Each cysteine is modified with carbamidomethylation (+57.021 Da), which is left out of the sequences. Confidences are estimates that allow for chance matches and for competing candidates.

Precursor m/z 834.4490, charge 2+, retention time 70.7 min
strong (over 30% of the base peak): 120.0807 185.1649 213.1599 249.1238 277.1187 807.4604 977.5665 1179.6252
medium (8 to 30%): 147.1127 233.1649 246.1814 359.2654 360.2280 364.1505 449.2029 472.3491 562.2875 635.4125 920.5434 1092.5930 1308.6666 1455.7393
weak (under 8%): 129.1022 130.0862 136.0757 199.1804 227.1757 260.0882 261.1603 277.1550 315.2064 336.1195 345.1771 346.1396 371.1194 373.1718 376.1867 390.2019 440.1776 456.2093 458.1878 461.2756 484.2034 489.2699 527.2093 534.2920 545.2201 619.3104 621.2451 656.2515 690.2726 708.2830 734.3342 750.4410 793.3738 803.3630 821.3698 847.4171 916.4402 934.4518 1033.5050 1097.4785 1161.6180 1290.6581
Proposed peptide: VIFESN[Deamidated]GIGDYIIVK
Certainty: secure
Modified residues: deamidation on N6; Precursor mass error: +1.0 ppm; Cleavages seen: 13 of 14; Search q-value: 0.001; Source protein: Glutamate--tRNA ligase (gltX, A0A857DG48); Precursor neutral mass: 1666.883 Da
Annotated peaks:
185.16 a2
213.16 b2
120.08 imm F
1179.63 y11
277.12 internal FE
807.46 y7
249.12 internal FE-28
977.57 y9
1092.59 y10
635.41 y5
246.18 y2
147.11 y1
359.27 y3
1455.74 y13
1308.67 y12
360.23 b3
364.15 internal FES
449.20 internal IGDY
920.54 y8
233.16 internal IF-28
472.35 y4
129.10 y1-18
261.16 internal IF
227.18 internal II
1290.66 y12-18
346.14 internal FES-18
136.08 imm Y
336.12 internal GDY
489.27 b4
1161.62 y11-18
390.20 internal IFE
130.09 y1-17
199.18 internal II-28
750.44 y6
373.17 internal SN[Deamidated]GI
461.28 a4
277.16 internal YI
260.09 internal SN[Deamidated]G

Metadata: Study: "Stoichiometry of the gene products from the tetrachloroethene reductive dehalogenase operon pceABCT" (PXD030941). The origin of the sample is Dehalobacter restrictus. Cell-free extracts and soluble and membrane fractions from cultures grown on H2 with tetrachloroethene were analysed by discovery shotgun proteomics. These runs guided peptide selection for a targeted, heavy-peptide quantification. The protease here was trypsin. The peptide ions were fragmented by HCD; the mass spectrometer was Orbitrap Exploris 480.